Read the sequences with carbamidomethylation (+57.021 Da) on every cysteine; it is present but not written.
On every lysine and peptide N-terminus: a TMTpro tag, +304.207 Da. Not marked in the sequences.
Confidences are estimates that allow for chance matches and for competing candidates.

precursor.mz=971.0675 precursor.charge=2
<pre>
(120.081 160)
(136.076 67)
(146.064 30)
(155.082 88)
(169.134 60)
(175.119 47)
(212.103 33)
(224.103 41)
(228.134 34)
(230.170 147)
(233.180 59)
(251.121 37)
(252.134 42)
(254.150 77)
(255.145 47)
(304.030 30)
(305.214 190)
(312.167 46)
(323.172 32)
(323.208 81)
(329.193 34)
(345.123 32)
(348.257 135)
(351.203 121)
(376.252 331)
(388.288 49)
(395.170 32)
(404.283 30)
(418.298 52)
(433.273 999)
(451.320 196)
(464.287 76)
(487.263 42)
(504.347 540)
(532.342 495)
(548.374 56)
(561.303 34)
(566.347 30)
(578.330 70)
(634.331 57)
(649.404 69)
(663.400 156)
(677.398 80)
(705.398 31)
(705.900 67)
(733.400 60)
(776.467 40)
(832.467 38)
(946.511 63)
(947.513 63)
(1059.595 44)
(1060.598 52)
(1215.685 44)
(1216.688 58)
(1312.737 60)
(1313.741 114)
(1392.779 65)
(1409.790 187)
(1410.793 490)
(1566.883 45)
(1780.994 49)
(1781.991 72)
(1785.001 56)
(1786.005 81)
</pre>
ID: AGVPPGVINVVFGTGPR (confidence 99%)
Modified residues: only the fixed ones; Calculated mass: 1940.1168 Da; Intensity explained: 63%; Cleavages seen: 13 of 16; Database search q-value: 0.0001
Assigned peaks:
- immonium F, 120.081
- int PG, 155.082
- y1, 175.119
- int IN, 228.134
- int PPG, 252.134
- int GVP, 254.150
- y2-17, 255.145
- whole tag, 305.214
- y3-17, 312.167
- y3, 329.193
- a1, 348.257
- int GVPP, 351.203
- b1, 376.252
- b2, 433.273
- int PPGVI, 464.287
- y5, 487.263
- a3, 504.347
- b3, 532.342
- int PPGVIN, 578.330
- y6, 634.331
- y14^2, 705.398
- y7, 733.400
- y8, 832.467
- y9, 946.511
- y9 M+1, 947.513
- y10, 1059.595
- y10 M+1, 1060.598
- y12, 1215.685
- y12 M+1, 1216.688
- y13, 1312.737
- y14, 1409.790

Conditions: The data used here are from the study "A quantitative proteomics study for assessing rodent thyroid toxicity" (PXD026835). Derived from Rattus norvegicus. The sample: strain: Wistar (RjHan:WI), male; material: liver; fraction: 2. Digestion enzyme: trypsin. Precursors were fragmented using HCD; instrument: Q Exactive HF.